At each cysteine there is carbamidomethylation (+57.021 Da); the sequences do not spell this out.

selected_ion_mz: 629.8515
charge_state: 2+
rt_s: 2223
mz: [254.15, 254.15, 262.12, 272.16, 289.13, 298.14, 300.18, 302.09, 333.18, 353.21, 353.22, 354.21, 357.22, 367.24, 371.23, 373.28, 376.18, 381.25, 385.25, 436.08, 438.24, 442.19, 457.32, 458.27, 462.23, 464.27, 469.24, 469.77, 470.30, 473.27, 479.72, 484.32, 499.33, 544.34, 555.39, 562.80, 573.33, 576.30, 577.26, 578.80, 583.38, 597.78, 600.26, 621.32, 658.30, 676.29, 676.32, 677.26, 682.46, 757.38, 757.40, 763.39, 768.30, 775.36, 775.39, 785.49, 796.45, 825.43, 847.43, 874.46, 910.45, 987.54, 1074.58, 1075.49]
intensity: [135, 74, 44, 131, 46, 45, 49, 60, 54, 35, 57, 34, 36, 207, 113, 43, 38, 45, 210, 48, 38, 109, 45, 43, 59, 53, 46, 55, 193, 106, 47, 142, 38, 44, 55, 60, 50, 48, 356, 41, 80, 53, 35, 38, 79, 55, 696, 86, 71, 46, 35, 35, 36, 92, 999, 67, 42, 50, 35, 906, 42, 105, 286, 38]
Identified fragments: {"y7": 775.39, "y8": 874.46, "y6": 676.32, "y5": 577.26, "y10": 1074.58, "b4": 385.25, "b4-H2O": 367.24, "b5": 484.32, "b3-H2O": 254.15, "b3": 272.16, "y9": 987.54, "b6": 583.38, "y6-H2O": 658.30, "b7": 682.46, "y4": 462.23, "y7-H2O": 757.38}
Candidates, best first:
1. ALSLVVVDGETR, almost certain
Explained intensity: 63%
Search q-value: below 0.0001
Taxon: Caulobacter vibrioides

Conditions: The sample comes from Caulobacter vibrioides NA1000. Sample conditions: strain: NA1000; medium: PYE. The proteins had been digested by trypsin. The mass spectrometer was timsTOF Pro.